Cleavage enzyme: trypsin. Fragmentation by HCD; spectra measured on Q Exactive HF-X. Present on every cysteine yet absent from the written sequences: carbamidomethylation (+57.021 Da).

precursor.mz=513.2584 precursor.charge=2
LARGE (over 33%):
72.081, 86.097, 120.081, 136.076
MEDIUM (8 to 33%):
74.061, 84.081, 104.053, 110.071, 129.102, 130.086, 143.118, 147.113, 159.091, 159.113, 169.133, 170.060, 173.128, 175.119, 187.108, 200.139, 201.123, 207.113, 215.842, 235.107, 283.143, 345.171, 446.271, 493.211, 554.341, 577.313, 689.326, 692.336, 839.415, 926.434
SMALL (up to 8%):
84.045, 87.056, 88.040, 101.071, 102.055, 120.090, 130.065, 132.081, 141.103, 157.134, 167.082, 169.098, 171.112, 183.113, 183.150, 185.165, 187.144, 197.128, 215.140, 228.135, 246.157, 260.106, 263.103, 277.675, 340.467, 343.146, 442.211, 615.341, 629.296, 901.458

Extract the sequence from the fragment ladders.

Taking the precursor at m/z 513.2584 with its charge of 2+, we get a neutral mass of 1024.502 Da.

y ions in order from the C-terminus, measured from water plus a proton (19.018):
y1 175.119: +156.101 = R
y2 246.157: +71.038 = A
y4 446.271: +200.114 = possibly L/I + S, or T + V
y5 577.313: +131.042 = M
y6 692.336: +115.023 = D
y7 839.415: +147.079 = F
y8 926.434: +87.019 = S
Spacing between the final y ion and MH+: 99.08 = V

Reading, N- to C-terminus: VSFDM[200.114]AR (unresolved stretches are given as masses).

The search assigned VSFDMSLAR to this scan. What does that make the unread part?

The gap of 200.114 is SL, calculated 200.116.
Its calculated mass is 1024.501 Da, and the precursor gives 1024.502.

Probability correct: 99%
Peak identities:
* 72.081 = immonium V
* 86.097 = immonium L/I
* 88.040 = immonium D
* 104.053 = immonium M
* 120.081 = immonium F
* 159.113 = a2
* 169.098 = b2-H2O
* 173.128 = int(SL-CO)
* 175.119 = y1
* 183.113 = int(SL-H2O)
* 187.108 = b2
* 201.123 = int(SL)
* 207.113 = int(SF-CO)
* 235.107 = int(SF)
* 246.157 = y2
* 263.103 = int(FD)
* 446.271 = y4
* 577.313 = y5
* 692.336 = y6
* 839.415 = y7
* 926.434 = y8